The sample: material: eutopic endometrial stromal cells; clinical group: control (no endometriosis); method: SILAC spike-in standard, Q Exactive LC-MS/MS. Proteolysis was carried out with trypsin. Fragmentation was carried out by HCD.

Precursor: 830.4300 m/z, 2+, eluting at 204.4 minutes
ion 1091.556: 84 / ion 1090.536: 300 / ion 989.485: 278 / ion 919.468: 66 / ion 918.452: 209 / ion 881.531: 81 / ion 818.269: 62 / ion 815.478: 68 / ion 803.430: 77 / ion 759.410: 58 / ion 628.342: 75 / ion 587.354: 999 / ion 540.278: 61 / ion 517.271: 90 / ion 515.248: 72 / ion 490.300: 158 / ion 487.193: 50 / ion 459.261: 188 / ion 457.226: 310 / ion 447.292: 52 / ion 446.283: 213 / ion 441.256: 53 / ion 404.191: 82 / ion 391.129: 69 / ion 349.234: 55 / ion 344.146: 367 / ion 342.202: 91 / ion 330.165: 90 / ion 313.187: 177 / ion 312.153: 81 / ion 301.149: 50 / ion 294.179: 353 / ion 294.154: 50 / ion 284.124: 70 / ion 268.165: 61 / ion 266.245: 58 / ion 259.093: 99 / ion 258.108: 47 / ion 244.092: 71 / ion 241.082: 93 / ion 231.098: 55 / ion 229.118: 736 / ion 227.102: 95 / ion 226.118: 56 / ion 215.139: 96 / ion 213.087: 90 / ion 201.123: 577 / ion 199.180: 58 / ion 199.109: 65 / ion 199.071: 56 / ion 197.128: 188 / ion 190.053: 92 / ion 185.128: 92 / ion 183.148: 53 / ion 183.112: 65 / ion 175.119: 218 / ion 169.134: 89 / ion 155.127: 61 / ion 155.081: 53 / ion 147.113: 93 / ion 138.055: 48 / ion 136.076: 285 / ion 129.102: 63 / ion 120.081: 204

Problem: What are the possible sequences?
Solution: LDLDLTADSQ[Deamidated]PPVFK (firm, 99%)

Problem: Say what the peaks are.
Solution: 587.354 y5, 229.118 b2, 201.123 a2, 344.146 internal-DLD, 294.179 y2, 457.226 b4, 1090.536 y10, 989.485 y9, 918.452 y8, 120.081 imm. F, 197.128 internal-PV, 490.300 y4, 215.139 internal-LT, 227.102 internal-Q[Deamidated]P, 147.113 y1, 342.202 b3, 330.165 internal-DLT, 169.134 internal-PV-CO, 312.153 internal-DLT-H2O, 803.430 y7, 199.109 internal-Q[Deamidated]P-CO, 129.102 y1-H2O

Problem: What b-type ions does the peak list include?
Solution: b2, b3 and b4.

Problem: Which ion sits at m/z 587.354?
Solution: At m/z 587.354: y5, corresponding to the last 5 residues (PPVFK), charge 1+.

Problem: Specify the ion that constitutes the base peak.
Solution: m/z 587.354 = y5; the last 5 residues (PPVFK), charge 1+.